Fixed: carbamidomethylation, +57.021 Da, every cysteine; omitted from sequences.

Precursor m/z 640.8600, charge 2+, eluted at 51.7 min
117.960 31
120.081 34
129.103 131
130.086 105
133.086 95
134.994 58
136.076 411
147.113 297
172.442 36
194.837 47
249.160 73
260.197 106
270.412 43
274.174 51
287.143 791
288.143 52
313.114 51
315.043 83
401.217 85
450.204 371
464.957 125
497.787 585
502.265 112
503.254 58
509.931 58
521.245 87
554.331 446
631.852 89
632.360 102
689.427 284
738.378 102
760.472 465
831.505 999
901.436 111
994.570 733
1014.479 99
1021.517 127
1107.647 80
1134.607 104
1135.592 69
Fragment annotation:
147.11 → y1
260.20 → y2
689.43 → y6
760.47 → y7
831.51 → y8
994.57 → y9
497.79 → y9^2
1107.65 → y10
554.33 → y10^2
287.14 → b2
450.20 → b3
521.25 → b4
1021.52 → b9
1134.61 → b10
129.10 → y1-18
130.09 → y1-17
631.85 → prec-18^2
136.08 → Imm-Y
Best candidate: (ac)-MLYAATRATLK (90%)
Elemental formula: C57H97N15O16S | Precursor error: +7.5 ppm | Intensity explained: 80% | Source protein: Twinfilin-1 (TWF1, Q12792) | Organism: Homo sapiens

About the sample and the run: Material from Homo sapiens was analysed. The peptides come from proteins digested with trypsin. Dissociation method: HCD.